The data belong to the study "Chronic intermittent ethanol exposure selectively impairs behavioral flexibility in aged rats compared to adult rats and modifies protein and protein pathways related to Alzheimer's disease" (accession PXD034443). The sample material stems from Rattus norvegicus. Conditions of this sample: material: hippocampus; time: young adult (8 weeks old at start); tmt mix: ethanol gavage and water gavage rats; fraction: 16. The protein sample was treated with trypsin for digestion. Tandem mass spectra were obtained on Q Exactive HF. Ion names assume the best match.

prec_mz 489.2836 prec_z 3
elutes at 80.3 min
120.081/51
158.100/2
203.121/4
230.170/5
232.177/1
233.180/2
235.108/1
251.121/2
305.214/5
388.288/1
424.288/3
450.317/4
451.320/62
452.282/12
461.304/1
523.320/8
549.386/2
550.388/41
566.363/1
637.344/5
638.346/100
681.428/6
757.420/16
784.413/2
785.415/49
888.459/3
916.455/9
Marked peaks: 120.081 is immonium F, 305.214 is tag ion, 424.288 is a(1), 451.320 is y(1), 452.282 is b(1), 523.320 is b(2), 550.388 is y(2), 638.346 is b(3), 681.428 is y(3), 757.420 is a(4), 785.415 is b(4), 888.459 is a(5), 916.455 is b(5)
Best match: [+304.2071]-FADFMVK[+304.2071] [firm]
Modified residues: a TMTpro tag on the N-terminus and a TMTpro tag on K7
Calculated monoisotopic mass: 1464.8296 Da
Backbone bonds with an ion: 6 of 6
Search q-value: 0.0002
From protein: Glycine--tRNA ligase (Gars1, Q5I0G4)
Taxon: Rattus norvegicus
Residues whose order the peaks leave open: none